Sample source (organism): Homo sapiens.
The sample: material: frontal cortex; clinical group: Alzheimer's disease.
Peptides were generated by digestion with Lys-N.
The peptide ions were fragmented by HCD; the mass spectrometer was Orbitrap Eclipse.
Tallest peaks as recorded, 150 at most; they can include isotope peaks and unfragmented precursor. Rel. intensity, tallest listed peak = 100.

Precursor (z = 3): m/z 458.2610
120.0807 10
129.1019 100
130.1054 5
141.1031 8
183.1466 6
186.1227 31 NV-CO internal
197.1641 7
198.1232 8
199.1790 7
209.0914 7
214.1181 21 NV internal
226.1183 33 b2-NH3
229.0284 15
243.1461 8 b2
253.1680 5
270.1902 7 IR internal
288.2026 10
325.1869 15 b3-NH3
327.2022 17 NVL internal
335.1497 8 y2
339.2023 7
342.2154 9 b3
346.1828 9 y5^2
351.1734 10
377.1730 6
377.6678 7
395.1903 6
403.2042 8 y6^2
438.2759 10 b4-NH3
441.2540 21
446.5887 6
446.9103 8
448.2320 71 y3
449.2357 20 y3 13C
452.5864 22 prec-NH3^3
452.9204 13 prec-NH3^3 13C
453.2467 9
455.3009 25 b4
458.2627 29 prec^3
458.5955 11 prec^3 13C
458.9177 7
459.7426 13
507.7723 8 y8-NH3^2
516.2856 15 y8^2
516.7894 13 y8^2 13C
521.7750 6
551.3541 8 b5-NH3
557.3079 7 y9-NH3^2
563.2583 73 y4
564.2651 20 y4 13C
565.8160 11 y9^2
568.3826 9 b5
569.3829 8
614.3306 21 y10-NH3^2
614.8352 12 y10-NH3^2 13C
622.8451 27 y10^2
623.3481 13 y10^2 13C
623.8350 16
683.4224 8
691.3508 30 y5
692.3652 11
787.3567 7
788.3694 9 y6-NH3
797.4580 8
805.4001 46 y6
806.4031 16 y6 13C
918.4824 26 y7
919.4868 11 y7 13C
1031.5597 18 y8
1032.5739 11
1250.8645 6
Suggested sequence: KNVLINKDIRC(cam)
Reliability: 99%
Other contenders: none
Elemental formula: C58H105N19O17S
Mass error: -3.3 ppm
From protein: Calreticulin (CALR, P27797)
Position in protein: 153-163
Protein's organism: Homo sapiens
Observed mass: 1371.761 Da
Residues whose order the peaks leave open: R10-C11